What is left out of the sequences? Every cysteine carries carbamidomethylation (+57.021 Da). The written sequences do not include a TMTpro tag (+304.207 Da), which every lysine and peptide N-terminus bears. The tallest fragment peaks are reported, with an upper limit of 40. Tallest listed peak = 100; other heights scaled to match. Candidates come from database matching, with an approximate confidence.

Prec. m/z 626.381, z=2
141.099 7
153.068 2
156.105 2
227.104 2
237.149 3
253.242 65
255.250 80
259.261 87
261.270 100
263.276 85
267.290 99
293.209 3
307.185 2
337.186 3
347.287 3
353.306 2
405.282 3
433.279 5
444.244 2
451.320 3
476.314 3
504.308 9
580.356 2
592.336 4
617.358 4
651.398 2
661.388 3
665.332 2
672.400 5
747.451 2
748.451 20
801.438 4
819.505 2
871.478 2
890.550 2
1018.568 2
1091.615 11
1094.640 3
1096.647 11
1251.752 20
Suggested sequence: GAAPAEK
Chance of being right: 90%
PTMs: only the fixed ones
Chemical formula: C43[13C]14H96N10[15N]4O16
Intensity explained: 11%
Cleavages seen: 5 of 6
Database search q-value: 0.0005
Taxon: Cricetulus griseus
Order not shown by the fragments: G1-A2
Fragment matches:
141.099 7 n/a
153.068 2 n/a
156.105 2 n/a
227.104 2 n/a
237.149 3 n/a
253.242 65 n/a
255.250 80 n/a
259.261 87 n/a
261.270 100 n/a
263.276 85 n/a
267.290 99 n/a
293.209 3 n/a
307.185 2 n/a
337.186 3 n/a
347.287 3 n/a
353.306 2 n/a
405.282 3 a_2
433.279 5 b_2
444.244 2 n/a
451.320 3 y_1
476.314 3 a_3
504.308 9 b_3
580.356 2 y_2
592.336 4 n/a
617.358 4 n/a
651.398 2 y_3
661.388 3 n/a
665.332 2 n/a
672.400 5 b_5
747.451 2 n/a
748.451 20 y_4
801.438 4 b_6
819.505 2 n/a
871.478 2 n/a
890.550 2 n/a
1018.568 2 n/a
1091.615 11 n/a
1094.640 3 n/a
1096.647 11 n/a
1251.752 20 precursor

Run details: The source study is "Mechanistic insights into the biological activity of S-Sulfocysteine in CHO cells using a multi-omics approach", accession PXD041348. The sample under study is from Cricetulus griseus. Recorded for this sample: run type: fraction series; strain: CHO-K1 GS; material: cells; extract: tryptic peptides, high pH reversed-phase fraction; fraction: fraction 2. Digestion enzyme: trypsin. The mass spectrometer used for acquisition was timsTOF Pro.